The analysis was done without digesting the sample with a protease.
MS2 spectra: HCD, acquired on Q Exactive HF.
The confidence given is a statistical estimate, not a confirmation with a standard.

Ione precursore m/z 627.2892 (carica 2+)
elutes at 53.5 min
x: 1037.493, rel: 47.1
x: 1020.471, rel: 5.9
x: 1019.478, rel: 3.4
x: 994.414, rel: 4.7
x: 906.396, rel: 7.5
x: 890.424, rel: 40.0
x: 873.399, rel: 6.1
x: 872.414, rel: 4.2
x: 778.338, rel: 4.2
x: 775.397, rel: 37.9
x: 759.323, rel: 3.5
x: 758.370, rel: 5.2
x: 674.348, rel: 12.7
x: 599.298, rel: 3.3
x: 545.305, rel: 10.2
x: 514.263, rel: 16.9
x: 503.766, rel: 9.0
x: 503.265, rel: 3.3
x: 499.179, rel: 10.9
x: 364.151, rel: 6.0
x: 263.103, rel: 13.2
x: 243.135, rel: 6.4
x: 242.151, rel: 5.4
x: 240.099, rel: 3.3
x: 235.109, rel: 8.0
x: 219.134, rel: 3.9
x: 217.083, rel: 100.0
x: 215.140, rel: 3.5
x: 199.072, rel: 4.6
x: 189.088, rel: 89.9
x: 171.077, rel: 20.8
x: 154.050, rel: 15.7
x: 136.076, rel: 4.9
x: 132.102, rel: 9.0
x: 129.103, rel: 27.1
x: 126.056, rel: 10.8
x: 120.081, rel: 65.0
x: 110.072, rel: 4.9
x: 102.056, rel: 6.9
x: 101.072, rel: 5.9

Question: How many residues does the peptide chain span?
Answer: Number of residues: 10.

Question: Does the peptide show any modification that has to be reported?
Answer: No, there is none to report.

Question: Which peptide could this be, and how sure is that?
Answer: SEFDTEREQL (0.99)

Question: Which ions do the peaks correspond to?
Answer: 101.072 (immonium Q), 102.056 (immonium E), 120.081 (immonium F), 132.102 (y1+), 189.088 (a2+), 199.072 (b2-H2O+), 217.083 (b2+), 235.109 (internal-FD-CO), 242.151 (y2-H2O+), 243.135 (y2-NH3+), 263.103 (internal-FD), 364.151 (b3+), 545.305 (y4+), 674.348 (y5+), 758.370 (y6-NH3+), 775.397 (y6+), 872.414 (y7-H2O+), 873.399 (y7-NH3+), 890.424 (y7+), 994.414 (b8+), 1019.478 (y8-H2O+), 1020.471 (y8-NH3+), 1037.493 (y8+)

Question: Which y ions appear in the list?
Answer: y1, y4, y5, y6, y7 and y8.

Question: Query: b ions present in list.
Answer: b2, b3 and b8.

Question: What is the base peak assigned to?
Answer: At m/z 217.083 the ion is b2+, which denotes the first 2 residues (SE), charge 1+.

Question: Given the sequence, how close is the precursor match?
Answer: Compared with the calculated m/z (627.2859), the error amounts to +5.3 ppm.